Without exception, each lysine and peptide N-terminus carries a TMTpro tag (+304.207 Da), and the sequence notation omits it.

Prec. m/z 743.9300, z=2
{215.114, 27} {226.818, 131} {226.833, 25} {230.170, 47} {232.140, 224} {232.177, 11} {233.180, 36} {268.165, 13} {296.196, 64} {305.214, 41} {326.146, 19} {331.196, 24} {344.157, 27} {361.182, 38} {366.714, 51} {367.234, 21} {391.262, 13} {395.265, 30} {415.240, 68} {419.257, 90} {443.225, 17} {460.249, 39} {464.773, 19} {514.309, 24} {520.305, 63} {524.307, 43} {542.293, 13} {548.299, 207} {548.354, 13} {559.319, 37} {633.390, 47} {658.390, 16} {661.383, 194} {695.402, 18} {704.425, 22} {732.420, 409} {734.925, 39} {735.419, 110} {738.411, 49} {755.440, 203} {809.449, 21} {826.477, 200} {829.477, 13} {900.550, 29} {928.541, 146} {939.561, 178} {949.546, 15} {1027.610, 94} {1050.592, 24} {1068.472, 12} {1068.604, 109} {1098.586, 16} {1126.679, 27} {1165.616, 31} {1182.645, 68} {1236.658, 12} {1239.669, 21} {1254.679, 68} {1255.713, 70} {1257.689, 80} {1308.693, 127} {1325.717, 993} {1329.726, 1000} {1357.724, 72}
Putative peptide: NEIAPVVVEGR
Chance of being right: 99%
Modifications: only the fixed ones; Molecular formula: C59[13C]7H112N16[15N]2O20; Matched intensity: 50%; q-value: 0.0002; Protein match: Probable acetyl-CoA acetyltransferase (Bd2095, Q6MLB9); Neutral mass: 1485.845 Da; Residues the ladder does not order: G10-R11
Annotated peaks: 232.140: y2, 361.182: y3, 460.249: y4, 559.319: y5, 658.390: y6, 755.440: y7, 826.477: y8, 939.561: y9, 1068.604: y10, 419.257: b1, 548.299: b2, 661.383: b3, 732.420: b4, 829.477: b5, 928.541: b6, 1027.610: b7, 1126.679: b8, 1255.713: b9, 215.114: y2-NH3, 344.157: y3-NH3, 443.225: y4-NH3, 542.293: y5-NH3, 738.411: y7-NH3, 809.449: y8-NH3, 1050.592: y10-H2O, 391.262: a1, 520.305: a2, 633.390: a3, 704.425: a4, 900.550: a6, 734.925: precursor-H2O^2, 735.419: precursor-NH3^2, 268.165: internal APV, 296.196: internal PVV, 367.234: internal APVV, 395.265: internal PVVV, 524.307: internal PVVVE, 305.214: tag ion

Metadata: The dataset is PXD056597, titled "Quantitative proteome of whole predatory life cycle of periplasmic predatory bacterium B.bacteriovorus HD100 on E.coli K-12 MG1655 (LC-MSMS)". The sample comes from Bdellovibrio bacteriovorus HD100. Sample details: strain: HD100 and K-12 MG1655; material: cell pellet; genotype: wild type; medium: Ca/HEPES buffer. Proteins were subjected to digestion with trypsin. MS/MS acquired on Orbitrap Fusion Lumos.